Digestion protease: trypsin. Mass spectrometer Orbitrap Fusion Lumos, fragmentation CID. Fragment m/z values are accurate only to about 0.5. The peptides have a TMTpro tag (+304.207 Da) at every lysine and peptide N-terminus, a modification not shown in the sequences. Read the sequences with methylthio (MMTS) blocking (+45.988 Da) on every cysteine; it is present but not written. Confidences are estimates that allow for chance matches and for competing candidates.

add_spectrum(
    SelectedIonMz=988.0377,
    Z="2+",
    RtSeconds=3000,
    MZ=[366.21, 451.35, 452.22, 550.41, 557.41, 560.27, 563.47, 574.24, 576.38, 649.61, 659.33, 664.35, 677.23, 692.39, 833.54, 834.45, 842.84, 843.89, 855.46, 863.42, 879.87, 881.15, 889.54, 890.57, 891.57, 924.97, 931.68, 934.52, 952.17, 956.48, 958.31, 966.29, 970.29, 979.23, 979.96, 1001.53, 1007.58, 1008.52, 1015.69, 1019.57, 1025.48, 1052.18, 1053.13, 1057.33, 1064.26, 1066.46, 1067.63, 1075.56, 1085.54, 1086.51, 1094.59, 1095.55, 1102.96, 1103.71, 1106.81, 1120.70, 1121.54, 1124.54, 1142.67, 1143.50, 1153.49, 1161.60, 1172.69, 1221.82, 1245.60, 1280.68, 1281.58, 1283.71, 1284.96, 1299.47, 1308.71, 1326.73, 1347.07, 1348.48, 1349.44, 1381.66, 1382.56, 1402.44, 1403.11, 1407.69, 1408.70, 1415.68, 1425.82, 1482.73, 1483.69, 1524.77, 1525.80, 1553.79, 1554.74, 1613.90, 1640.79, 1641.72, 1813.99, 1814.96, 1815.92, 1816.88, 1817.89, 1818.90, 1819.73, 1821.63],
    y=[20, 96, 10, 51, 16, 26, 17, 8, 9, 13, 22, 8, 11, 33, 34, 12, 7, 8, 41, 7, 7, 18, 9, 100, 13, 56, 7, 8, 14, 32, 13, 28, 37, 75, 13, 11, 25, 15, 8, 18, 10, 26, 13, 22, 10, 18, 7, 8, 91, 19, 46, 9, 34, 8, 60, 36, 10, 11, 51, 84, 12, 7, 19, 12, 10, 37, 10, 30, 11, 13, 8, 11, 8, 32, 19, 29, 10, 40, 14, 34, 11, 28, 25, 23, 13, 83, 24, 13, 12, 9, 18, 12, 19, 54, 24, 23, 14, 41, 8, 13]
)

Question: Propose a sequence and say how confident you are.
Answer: {"GSNEYTEGPSVVK": "99%"}

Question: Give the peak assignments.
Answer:
  451.35 y1
  452.22 y1 iso1
  550.41 y2
  563.47 b3
  649.61 y3
  664.35 a4
  692.39 b4
  833.54 y5
  834.45 y5 iso1
  855.46 b5
  890.57 y6
  891.57 y6 iso1
  956.48 b6
  979.23 precursor-H2O²⁺
  1019.57 y7
  1085.54 b7
  1086.51 b7 iso1
  1120.70 y8
  1121.54 y8 iso1
  1124.54 b8-H2O
  1142.67 b8
  1283.71 y9
  1308.71 b10-H2O
  1326.73 b10
  1407.69 b11-H2O
  1425.82 b11
  1524.77 b12
  1525.80 b12 iso1
  1613.90 y12